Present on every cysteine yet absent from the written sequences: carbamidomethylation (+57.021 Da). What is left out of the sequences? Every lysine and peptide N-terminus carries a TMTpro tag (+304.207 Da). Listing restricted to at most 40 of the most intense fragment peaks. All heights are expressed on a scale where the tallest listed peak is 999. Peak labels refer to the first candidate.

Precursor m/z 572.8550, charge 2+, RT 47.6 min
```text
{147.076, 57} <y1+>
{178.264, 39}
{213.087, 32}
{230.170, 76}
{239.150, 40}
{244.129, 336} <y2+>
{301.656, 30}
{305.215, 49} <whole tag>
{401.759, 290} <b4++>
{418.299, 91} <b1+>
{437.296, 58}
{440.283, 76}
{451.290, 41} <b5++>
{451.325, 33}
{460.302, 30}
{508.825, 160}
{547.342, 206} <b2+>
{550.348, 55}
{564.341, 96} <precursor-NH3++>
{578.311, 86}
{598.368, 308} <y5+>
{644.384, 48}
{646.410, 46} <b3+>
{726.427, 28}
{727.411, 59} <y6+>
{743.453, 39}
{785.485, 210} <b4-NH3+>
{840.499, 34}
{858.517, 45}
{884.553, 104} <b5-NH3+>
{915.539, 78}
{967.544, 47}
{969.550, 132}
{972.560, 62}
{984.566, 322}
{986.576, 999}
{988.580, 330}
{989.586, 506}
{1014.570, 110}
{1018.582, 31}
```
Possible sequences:
1. LEVRVPQ - 99%
PTMs: only the fixed ones
Formula: C45[13C]7H90N12[15N]2O14
Calculated mass: 1143.6936 Da
Error: +1.6 ppm
Bond coverage: 6 of 6
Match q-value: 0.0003
Measured neutral mass: 1143.695 Da

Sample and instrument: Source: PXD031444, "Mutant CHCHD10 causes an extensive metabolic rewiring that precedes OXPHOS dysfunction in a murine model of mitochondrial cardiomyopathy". This sample is of Mus musculus origin. Conditions of this sample: material: heart. The digest was prepared with trypsin. Fragmentation was carried out by HCD, with Orbitrap Fusion Lumos as the instrument.